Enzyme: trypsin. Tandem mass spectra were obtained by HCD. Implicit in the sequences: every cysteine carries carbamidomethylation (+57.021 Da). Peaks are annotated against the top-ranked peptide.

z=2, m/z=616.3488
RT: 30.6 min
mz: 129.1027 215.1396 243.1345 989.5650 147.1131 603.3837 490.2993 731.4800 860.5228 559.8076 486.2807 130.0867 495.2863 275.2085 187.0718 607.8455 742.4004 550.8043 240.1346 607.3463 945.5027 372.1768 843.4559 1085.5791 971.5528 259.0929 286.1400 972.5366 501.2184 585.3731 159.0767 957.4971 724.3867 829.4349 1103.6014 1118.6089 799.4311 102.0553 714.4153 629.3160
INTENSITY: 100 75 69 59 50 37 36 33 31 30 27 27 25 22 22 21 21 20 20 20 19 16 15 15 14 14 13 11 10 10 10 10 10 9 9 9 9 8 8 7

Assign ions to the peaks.
147.11 y1 +K; 275.21 y2 +K; 490.30 y4 +SQ; 603.38 y5 +L; 731.48 y6 +K; 860.52 y7 +E; 989.57 y8 +E; 495.29 y8²⁺; 1118.61 y9 +E; 559.81 y9²⁺; 243.13 b2 +LE; 372.18 b3 +E; 501.22 b4 +E; 629.32 b5 +K; 742.40 b6 +L; 829.43 b7 +S; 957.50 b8 +Q; 1085.58 b9 +K; 129.10 y1-H2O; 130.09 y1-NH3; 585.37 y5-H2O; 971.55 y8-H2O; 972.54 y8-NH3; 486.28 y8-H2O²⁺; 550.80 y9-H2O²⁺; 724.39 b6-H2O; 215.14 a2; 607.35 precursor-H2O²⁺; 259.09 int(EE); 102.06 imm E; 607.85 precursor-H2O²⁺ iso1

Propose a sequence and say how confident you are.
  LEEEKLSQKK: high

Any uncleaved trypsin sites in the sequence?
Uncut after K5 and K9; total 2.

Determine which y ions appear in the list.
y1, y2, y4, y5, y6, y7, y8 and y9.